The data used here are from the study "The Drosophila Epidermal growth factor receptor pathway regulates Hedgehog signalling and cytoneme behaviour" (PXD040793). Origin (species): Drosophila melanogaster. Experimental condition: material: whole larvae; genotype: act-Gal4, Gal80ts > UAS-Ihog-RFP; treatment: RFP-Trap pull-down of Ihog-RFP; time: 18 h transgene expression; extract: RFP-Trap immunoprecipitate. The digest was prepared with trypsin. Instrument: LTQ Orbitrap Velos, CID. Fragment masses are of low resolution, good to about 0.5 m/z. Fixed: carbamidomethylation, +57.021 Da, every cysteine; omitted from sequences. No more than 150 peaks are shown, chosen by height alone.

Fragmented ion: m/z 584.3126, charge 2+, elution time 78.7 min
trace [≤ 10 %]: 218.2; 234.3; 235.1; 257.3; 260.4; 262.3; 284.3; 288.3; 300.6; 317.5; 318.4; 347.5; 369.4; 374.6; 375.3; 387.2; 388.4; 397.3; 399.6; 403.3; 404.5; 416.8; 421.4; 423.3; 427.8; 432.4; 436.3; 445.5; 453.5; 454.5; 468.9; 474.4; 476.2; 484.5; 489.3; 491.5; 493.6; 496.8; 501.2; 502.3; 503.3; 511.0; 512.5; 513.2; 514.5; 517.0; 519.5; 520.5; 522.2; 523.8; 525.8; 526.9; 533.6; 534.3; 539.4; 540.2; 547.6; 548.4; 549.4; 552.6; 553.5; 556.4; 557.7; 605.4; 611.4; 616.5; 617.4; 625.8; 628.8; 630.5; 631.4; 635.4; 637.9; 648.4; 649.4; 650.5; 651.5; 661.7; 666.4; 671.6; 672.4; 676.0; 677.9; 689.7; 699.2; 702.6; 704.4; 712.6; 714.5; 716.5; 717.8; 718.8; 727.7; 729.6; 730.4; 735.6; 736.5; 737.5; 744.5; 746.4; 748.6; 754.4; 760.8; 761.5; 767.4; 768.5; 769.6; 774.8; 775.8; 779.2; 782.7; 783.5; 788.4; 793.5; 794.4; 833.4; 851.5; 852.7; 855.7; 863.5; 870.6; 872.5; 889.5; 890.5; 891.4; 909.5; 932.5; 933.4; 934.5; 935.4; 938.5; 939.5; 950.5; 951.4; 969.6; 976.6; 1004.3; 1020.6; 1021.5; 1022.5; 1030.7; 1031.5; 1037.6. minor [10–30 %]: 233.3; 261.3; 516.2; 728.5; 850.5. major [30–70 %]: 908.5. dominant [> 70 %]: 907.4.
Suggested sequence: FLGGGSFGQVAK
Assignment confidence: 99%
Modified residues: none | Calculated mass: 1166.6084 Da | Bond coverage: 10 of 11 | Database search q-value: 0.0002 | Protein: Putative mitogen-activated protein kinase 14C (p38c, P83100) | Residues: 25-36 | Species: Drosophila melanogaster | Order taken from the database: G8-Q9
Fragment annotation:
m/z 218.2: y2
m/z 233.3: a2
m/z 261.3: b2
m/z 501.2: b6-H2O
m/z 502.3: y5
m/z 503.3: y5 M+1
m/z 511.0: y11++
m/z 648.4: b7-H2O
m/z 649.4: y6
m/z 650.5: y6 M+1
m/z 666.4: b7
m/z 736.5: y7
m/z 737.5: y7 M+1
m/z 793.5: y8
m/z 794.4: y8 M+1
m/z 850.5: y9
m/z 851.5: b9
m/z 889.5: y10-H2O
m/z 907.4: y10
m/z 908.5: y10 M+1
m/z 950.5: b10
m/z 951.4: b10 M+1
m/z 1021.5: b11